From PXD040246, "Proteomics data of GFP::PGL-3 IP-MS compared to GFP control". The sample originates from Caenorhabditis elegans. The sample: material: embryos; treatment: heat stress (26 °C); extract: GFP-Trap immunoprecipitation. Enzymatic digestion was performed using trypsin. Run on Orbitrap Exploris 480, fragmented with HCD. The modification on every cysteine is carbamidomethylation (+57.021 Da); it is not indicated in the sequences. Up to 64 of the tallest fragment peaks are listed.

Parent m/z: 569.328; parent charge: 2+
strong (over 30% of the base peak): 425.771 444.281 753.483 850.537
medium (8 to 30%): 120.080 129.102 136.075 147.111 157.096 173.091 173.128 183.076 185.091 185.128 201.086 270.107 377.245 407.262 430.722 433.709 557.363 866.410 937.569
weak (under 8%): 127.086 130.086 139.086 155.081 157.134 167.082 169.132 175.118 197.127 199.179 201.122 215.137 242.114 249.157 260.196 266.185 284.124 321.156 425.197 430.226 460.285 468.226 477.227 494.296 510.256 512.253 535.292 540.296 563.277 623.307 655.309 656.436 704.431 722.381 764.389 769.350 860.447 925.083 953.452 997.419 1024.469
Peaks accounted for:
  147.111 y1 +K
  260.196 y2 +L
  444.281 y4 +PS
  557.363 y5 +I
  656.436 y6 +V
  753.483 y7 +P
  377.245 y7++
  850.537 y8 +P
  425.771 y8++
  937.569 y9 +S
  201.086 b2 +EA
  129.102 y1-H2O
  130.086 y1-NH3
  460.285 y9-H2O++
  183.076 b2-H2O
  270.107 b3-H2O
  563.277 b6-H2O
  860.447 b9-H2O
  173.091 a2
  157.096 internal-SP-CO
  167.082 internal-SP-H2O
  169.132 internal-PV-CO
  173.128 internal-SL-CO
  185.091 internal-SP
  197.127 internal-PV
  201.122 internal-SL
  407.262 internal-PPVI
  494.296 internal-PVIPS
Plausible peptides:
  EASPPVIPSLK, 99%
Monoisotopic mass: 1136.6441 Da | Matched intensity: 67% | Bond coverage: 8 of 10 | Source protein: Rho-associated protein kinase let-502 (let-502, P92199) | Protein's organism: Caenorhabditis elegans | Stretches of unproven order: E1-A2, P8-S9